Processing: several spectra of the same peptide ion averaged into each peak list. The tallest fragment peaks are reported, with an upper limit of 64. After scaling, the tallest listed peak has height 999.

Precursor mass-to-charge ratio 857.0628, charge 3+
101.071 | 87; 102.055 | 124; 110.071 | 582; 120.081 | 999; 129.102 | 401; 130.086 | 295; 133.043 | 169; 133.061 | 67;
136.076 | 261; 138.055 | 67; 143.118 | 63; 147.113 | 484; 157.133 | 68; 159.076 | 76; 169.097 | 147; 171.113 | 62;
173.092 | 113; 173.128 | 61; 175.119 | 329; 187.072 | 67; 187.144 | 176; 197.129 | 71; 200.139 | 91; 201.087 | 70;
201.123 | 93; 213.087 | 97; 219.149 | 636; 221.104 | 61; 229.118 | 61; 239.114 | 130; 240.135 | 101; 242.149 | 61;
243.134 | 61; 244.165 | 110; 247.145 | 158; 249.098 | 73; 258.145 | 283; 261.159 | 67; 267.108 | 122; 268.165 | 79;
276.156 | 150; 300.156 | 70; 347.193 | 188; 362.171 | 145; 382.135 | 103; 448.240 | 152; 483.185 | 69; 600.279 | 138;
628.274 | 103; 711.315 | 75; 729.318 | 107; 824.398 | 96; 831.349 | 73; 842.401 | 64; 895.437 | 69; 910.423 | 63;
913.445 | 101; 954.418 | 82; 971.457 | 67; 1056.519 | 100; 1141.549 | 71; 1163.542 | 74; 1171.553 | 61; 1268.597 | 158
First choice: FVDEHTLALDC[Carbamidomethyl]PDGSVETLTAEK, carrying a sodium ion in place of a proton (+21.982 Da) at an undetermined site (prob. 99%)
Taxon: Escherichia coli
Matched peaks:
102.055	immonium E
110.071	immonium H
120.081	immonium F
129.102	y1-H2O
130.086	y1-NH3
133.043	immonium C(cam)
147.113	y1
173.092	internal-TA
201.087	internal-AE
201.123	internal-LD-CO
213.087	internal-PD
219.149	a2
221.104	internal-HT-H2O
229.118	internal-LD
239.114	internal-HT
247.145	b2
249.098	internal-EH-H2O
258.145	y2-H2O
267.108	internal-EH
276.156	y2
300.156	internal-ALD
347.193	y3
362.171	b3
382.135	internal-DEH
448.240	y4
483.185	internal-DEHT
600.279	a5
628.274	b5
711.315	b6-H2O
729.318	b6
824.398	b7-H2O
842.401	b7
895.437	b8-H2O
913.445	b8
954.418	b17++
971.457	y18++
1056.519	y10
1141.549	b10
1171.553	y11
1268.597	y12

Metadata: Sampled organism(s): Escherichia coli. The peptide ions were fragmented by HCD.